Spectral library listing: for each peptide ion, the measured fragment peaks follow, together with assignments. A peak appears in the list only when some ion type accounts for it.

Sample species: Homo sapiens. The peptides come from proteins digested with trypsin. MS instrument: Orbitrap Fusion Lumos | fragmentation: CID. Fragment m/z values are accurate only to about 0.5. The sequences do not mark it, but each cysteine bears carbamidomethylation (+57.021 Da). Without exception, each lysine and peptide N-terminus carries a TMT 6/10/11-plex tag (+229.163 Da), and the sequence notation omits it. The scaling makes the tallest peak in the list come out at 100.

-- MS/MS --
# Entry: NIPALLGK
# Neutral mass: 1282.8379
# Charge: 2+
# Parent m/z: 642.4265
| M/Z | norm. int. | label |
| :--- | :--- | :--- |
| 316.21 | 3 | a1 |
| 344.20 | 30 | b1 |
| 376.36 | 11 | y1 |
| 377.34 | 4 | y1 M+1 |
| 414.23 | 34 | y6^2+ |
| 429.29 | 24 | a2 |
| 433.34 | 14 | y2 |
| 457.31 | 48 | b2 |
| 458.39 | 3 | b2 M+1 |
| 546.37 | 11 | y3 |
| 625.40 | 8 | b4 |
| 633.70 | 12 | p-H2O^2+ |
| 659.44 | 5 | y4 |
| 710.44 | 3 | a5 |
| 730.55 | 3 | y5 |
| 738.48 | 10 | b5 |
| 827.56 | 100 | y6 |
| 828.60 | 4 | y6 M+1 |
| 851.50 | 9 | b6 |
| 908.53 | 3 | b7 |
| 940.63 | 8 | y7 |
Match confidence: firm, 99%

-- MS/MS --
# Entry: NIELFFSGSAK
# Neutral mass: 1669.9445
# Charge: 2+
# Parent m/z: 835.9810
| M/Z | norm. int. | label |
| :--- | :--- | :--- |
| 316.20 | 7 | a1 |
| 344.20 | 35 | b1 |
| 376.31 | 22 | y1 |
| 429.30 | 22 | a2 or y2-H2O |
| 447.31 | 15 | y2 |
| 457.25 | 27 | b2 |
| 534.34 | 11 | y3 |
| 558.32 | 11 | a3 |
| 586.33 | 100 | b3 |
| 587.26 | 6 | b3 M+1 |
| 591.38 | 46 | y4 |
| 660.30 | 4 | y5-H2O |
| 671.43 | 12 | a4 |
| 678.45 | 62 | y5 |
| 679.26 | 6 | y5 M+1 |
| 699.44 | 96 | b4 |
| 700.42 | 6 | b4 M+1 |
| 807.50 | 5 | y6-H2O |
| 818.52 | 16 | a5 |
| 825.47 | 51 | y6 |
| 826.30 | 6 | y6 M+1 |
| 827.19 | 50 | p-H2O^2+ |
| 846.51 | 54 | b5 |
| 965.53 | 13 | a6 |
| 972.51 | 85 | y7 |
| 973.44 | 6 | y7 M+1 |
| 993.58 | 45 | b6 |
| 1062.47 | 6 | b7-H2O |
| 1080.61 | 31 | b7 |
| 1085.62 | 69 | y8 |
| 1086.55 | 8 | y8 M+1 |
| 1119.51 | 5 | b8-H2O |
| 1137.55 | 8 | b8 |
| 1196.65 | 13 | y9-H2O or a9 |
| 1214.66 | 71 | y9 |
| 1215.58 | 4 | y9 M+1 |
| 1224.65 | 17 | b9 |
| 1277.61 | 15 | b10-H2O |
| 1295.62 | 14 | b10 |
| 1327.73 | 30 | y10 |
Match confidence: firm, 99%

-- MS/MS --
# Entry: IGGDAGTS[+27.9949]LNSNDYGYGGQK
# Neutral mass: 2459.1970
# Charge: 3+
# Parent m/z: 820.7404
| M/Z | norm. int. | label |
| :--- | :--- | :--- |
| 343.27 | 4 | b1 |
| 376.29 | 23 | y1 |
| 391.20 | 4 | y5^2+ |
| 419.78 | 6 | y6^2+ |
| 501.39 | 11 | y7^2+ |
| 504.35 | 12 | y2 |
| 558.85 | 4 | y8^2+ |
| 561.38 | 28 | y3 |
| 572.39 | 10 | b4 |
| 601.37 | 5 | y4-NH3 |
| 615.89 | 17 | b11^2+ or y9^2+ |
| 618.43 | 100 | y4 |
| 619.44 | 5 | y4 M+1 |
| 643.38 | 12 | b5 |
| 659.39 | 11 | y10^2+ |
| 700.36 | 6 | b6 |
| 707.53 | 4 | y11-H2O^2+ |
| 716.34 | 5 | y11^2+ |
| 721.63 | 23 | b13-H2O^2+ |
| 730.42 | 27 | b13^2+ |
| 781.48 | 19 | y5 |
| 801.46 | 16 | b7 |
| 802.81 | 15 | b14-H2O^2+ |
| 811.94 | 6 | b14^2+ |
| 831.69 | 21 | b15-H2O^2+ |
| 838.51 | 54 | y6 |
| 839.58 | 5 | y6 M+1 |
| 840.46 | 32 | b15^2+ |
| 913.20 | 17 | b16-H2O^2+ |
| 916.44 | 6 | b8 |
| 922.01 | 40 | b16^2+ |
| 941.64 | 11 | b17-H2O^2+ |
| 950.53 | 16 | b17^2+ |
| 970.06 | 5 | b18-H2O^2+ |
| 983.48 | 5 | y7-H2O |
| 1001.49 | 14 | y7 |
| 1029.51 | 19 | b9 |
| 1034.10 | 9 | b19-H2O^2+ |
| 1043.00 | 10 | b19^2+ |
| 1116.56 | 6 | y8 |
| 1143.59 | 24 | b10 |
| 1144.48 | 4 | b10 M+1 |
| 1230.58 | 11 | y9 |
| 1344.63 | 5 | b12 |
| 1459.65 | 13 | b13 |
| 1622.69 | 9 | b14 |
| 1679.72 | 6 | b15 |
Match confidence: good, 85%